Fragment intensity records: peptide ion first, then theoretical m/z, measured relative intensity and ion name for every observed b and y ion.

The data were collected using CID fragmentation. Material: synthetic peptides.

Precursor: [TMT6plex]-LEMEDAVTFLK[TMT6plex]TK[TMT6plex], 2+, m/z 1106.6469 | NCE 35
343.254: 5 b1, 376.276: 7 y1, 472.297: 21 b2
477.323: 14 y2, 598.394: 4 y6++, 603.337: 10 b3
647.929: 2 y7++, 683.447: 29 y8++, 732.380: 19 b4
740.961: 4 y9++, 805.482: 2 y10++, 834.581: 31 y3
847.407: 100 b5, 868.489: 17 b11++, 871.002: 12 y11++
918.444: 43 b6, 919.013: 24 b12++, 935.523: 7 y12++
947.665: 27 y4, 1017.512: 39 b7, 1094.734: 13 y5
1118.560: 7 b8, 1195.781: 53 y6, 1265.629: 6 b9
1294.850: 16 y7, 1365.887: 64 y8, 1378.713: 10 b10
1480.914: 14 y9, 1609.957: 7 y10, 1735.970: 7 b11
1740.997: 8 y11, 1837.018: 3 b12, 1870.040: 5 y12

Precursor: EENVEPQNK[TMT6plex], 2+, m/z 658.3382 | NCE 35
259.092: 2 b2, 358.219: 11 y4++, 373.135: 5 b3
376.276: 14 y1, 422.740: 4 y5++, 472.204: 10 b4
490.319: 7 y2, 529.296: 14 y7++, 593.817: 4 y8++
601.246: 46 b5, 618.377: 9 y3, 698.299: 4 b6
715.430: 100 y4, 826.358: 4 b7, 844.473: 18 y5
940.401: 2 b8, 943.541: 2 y6, 1057.584: 2 y7

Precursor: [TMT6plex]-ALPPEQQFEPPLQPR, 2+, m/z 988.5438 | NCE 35
301.207: 11 b1, 400.230: 2 y3, 414.291: 37 b2
511.344: 2 b3, 610.367: 3 y5, 707.420: 88 y6
733.375: 2 y12++, 737.440: 6 b5, 781.902: 77 y13++
836.462: 5 y7, 838.444: 4 y14++, 865.498: 4 b6
993.557: 2 b7, 1111.589: 5 y9, 1140.625: 5 b8
1239.648: 9 y10, 1269.668: 54 b9, 1366.720: 1 b10
1368.691: 3 y11, 1465.743: 12 y12, 1562.796: 100 y13
1576.857: 2 b12, 1675.880: 9 y14, 1704.916: 5 b13